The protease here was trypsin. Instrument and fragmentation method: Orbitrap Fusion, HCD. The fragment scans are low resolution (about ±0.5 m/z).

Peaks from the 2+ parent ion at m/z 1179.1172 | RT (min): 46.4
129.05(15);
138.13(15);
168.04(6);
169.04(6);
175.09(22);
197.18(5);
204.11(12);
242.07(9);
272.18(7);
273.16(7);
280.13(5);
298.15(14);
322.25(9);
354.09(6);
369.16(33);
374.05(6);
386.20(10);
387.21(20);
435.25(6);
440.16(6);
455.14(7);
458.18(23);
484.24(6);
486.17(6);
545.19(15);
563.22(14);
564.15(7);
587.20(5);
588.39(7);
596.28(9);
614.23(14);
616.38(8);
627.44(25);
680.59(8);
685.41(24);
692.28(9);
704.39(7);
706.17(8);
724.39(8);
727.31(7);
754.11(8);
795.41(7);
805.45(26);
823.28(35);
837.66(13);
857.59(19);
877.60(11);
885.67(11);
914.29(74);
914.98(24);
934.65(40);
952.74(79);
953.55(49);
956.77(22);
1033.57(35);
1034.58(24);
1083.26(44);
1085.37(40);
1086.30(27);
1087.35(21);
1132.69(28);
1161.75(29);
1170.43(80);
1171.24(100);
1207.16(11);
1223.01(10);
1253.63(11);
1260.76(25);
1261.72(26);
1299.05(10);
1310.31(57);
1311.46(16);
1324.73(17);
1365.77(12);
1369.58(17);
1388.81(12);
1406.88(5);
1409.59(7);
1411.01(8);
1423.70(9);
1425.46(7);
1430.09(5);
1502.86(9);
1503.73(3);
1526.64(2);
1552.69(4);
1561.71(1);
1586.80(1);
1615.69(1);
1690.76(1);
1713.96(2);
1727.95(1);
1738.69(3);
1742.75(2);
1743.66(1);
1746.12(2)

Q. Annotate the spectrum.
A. 175.09 y1, 322.25 y2, 435.25 y3, 805.45 y6, 934.65 y7, 1033.57 y8, 1132.69 y9, 1260.76 y10, 1388.81 y11, 1502.86 y12, 885.67 y15^2, 914.29 y16^2, 242.07 b2, 588.39 b6, 1324.73 b13, 1423.70 b14, 627.44 b7-18, 724.39 b8-18, 1406.88 b14-17, 1083.26 b20-18^2, 1170.43 prec-18^2, 1034.58 y8 isotope, 1503.73 y12 isotope

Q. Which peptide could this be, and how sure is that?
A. LQSSDGGPLNKQVVENQQLFR
Posterior probability: 0.99

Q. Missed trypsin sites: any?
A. 1, after K11.

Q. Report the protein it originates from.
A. Microtubule cross-linking factor 1 (Mtcl1, Q3UHU5), residues 1112 to 1132.

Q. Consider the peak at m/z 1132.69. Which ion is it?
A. The peak at m/z 1132.69 is y9: the last 9 residues (VVENQQLFR), charge 1+.

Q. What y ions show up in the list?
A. y1, y2, y3, y6, y7, y8, y9, y10, y11, y12, y15 and y16.